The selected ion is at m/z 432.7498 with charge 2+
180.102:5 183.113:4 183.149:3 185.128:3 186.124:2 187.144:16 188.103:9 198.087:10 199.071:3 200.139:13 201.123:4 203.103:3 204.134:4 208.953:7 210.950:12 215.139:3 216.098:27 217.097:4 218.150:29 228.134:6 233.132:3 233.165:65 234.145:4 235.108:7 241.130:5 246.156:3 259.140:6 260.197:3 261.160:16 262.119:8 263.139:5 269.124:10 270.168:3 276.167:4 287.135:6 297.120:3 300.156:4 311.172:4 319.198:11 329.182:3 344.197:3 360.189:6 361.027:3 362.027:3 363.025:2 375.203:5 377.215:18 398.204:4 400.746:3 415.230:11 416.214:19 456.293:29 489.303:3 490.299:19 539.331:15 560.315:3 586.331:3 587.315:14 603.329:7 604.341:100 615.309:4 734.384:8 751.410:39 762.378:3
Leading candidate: LFNLTTR (very strong, 99%)
Modifications: none
Chemical formula: C39H65N11O11
Mass error: -1.7 ppm
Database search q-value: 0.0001
Protein's organism: Chlorobaculum tepidum
Measured neutral mass: 863.485 Da
Identified fragments: 187.144 -> internal-LT-CO, 200.139 -> internal-NL-CO, 203.103 -> internal-TT, 215.139 -> internal-LT, 228.134 -> internal-NL, 233.165 -> a2, 259.140 -> y2-NH3, 261.160 -> b2, 262.119 -> internal-FN, 276.167 -> y2, 311.172 -> internal-NLT-H2O, 329.182 -> internal-NLT, 360.189 -> y3-NH3, 375.203 -> b3, 377.215 -> y3, 490.299 -> y4, 586.331 -> y5-H2O, 587.315 -> y5-NH3, 604.341 -> y5, 734.384 -> y6-NH3, 751.410 -> y6

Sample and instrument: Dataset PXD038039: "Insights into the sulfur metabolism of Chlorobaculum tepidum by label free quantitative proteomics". The sample analysed here came from Chlorobaculum tepidum TLS. Experimental condition: material: whole cell lysate; time: 40 hours post incubation. The digest was prepared with trypsin. The experiment used HCD for fragmentation.